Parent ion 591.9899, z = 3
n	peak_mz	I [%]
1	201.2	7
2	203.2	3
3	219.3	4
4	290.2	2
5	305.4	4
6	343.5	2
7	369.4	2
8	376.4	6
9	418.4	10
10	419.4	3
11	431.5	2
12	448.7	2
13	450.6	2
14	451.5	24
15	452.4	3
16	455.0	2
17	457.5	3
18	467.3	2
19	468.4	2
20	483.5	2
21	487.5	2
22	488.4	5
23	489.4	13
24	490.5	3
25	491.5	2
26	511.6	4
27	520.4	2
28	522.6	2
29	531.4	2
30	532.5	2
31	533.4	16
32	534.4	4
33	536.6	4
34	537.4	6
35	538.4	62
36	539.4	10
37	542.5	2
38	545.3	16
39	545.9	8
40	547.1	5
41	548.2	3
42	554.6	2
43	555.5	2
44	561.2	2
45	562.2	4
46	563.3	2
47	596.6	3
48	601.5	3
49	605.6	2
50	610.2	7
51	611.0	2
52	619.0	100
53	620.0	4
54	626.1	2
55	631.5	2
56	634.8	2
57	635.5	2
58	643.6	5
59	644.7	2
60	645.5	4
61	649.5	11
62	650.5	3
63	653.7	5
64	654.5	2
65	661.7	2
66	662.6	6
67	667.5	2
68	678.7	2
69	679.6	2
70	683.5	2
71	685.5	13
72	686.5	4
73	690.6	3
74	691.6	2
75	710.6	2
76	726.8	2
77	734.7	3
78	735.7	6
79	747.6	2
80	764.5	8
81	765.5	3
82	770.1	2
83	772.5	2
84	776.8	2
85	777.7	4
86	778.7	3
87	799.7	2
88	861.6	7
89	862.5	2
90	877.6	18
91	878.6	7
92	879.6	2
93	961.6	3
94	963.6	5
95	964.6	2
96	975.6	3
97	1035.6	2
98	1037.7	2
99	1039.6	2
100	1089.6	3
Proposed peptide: [iTRAQ8plex]-AIEENNNFSK[iTRAQ8plex]
Estimated confidence: 0.50
Also possible: [iTRAQ8plex]-ALEENNNFSK[iTRAQ8plex], probability 0.50
Measured neutral mass: 1772.948 Da
Fragment annotation (top candidate): b(1) 376.4, y(1) 451.5, y(1)+i 452.4, y(5)²⁺ 457.5, b(2) 489.4, b(2)+i 490.5, y(2) 538.4, y(2)+i 539.4, b(7)²⁺ 545.3, b(8)²⁺ 619.0, y(3)-H2O 667.5, y(3) 685.5, y(3)+i 686.5, b(5) 861.6, b(5)+i 862.5, b(6) 975.6, b(7) 1089.6

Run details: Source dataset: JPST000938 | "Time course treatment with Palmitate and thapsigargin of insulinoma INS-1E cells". Sample from Rattus rattus. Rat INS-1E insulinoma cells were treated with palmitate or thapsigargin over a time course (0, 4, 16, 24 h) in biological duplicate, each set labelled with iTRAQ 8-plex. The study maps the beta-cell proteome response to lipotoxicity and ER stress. Sample conditions: material: INS-1E insulinoma cells; strain: INS-1E. The proteins were cleaved with trypsin. Instrument = LTQ Orbitrap Velos; fragmentation = CID. Fragment tolerance: 0.5 m/z.